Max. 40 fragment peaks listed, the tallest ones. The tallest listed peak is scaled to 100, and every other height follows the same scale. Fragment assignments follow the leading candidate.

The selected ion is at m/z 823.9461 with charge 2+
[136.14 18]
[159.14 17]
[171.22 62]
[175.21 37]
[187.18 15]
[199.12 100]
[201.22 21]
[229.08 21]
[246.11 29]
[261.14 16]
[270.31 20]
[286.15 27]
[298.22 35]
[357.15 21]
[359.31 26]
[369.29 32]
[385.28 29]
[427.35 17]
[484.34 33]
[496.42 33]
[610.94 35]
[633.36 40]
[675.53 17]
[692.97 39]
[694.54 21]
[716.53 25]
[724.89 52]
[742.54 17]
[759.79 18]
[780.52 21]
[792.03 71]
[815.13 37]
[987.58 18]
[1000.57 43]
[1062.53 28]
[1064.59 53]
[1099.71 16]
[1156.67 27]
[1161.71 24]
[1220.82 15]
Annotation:
175.21: y1
246.11: y2
359.31: y3
496.42: y4
633.36: y5
780.52: y6
1064.59: y9
1220.82: y11
610.94: y11++
675.53: y12++
724.89: y13++
199.12: b2
298.22: b3
427.35: b4
484.34: b5
171.22: a2
270.31: a3
815.13: precursor-H2O++
Suggested sequence: VVVEGVGNLM(ox)HHIAR
Probability correct: 99%
PTMs: oxidation on M10
Theoretical neutral mass: 1645.8722 Da
Precursor mass error: +3.3 ppm
Share of listed intensity explained: 54%
Cleavages seen: 11 of 14
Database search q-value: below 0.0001
Residues whose order the peaks leave open: G7-L9

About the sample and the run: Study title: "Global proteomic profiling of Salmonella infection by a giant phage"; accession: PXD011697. Source organism: Salmonella phage SPN3US. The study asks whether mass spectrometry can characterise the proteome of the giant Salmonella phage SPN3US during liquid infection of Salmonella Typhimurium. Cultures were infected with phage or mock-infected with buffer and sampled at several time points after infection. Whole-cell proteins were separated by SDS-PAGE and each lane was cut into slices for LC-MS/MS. Sample details: material: cells; medium: M9CA medium with glucose. Protein digestion was performed with trypsin. Acquisition instrument: Orbitrap Fusion Lumos. Fragment masses are of low resolution, good to about 0.5 m/z.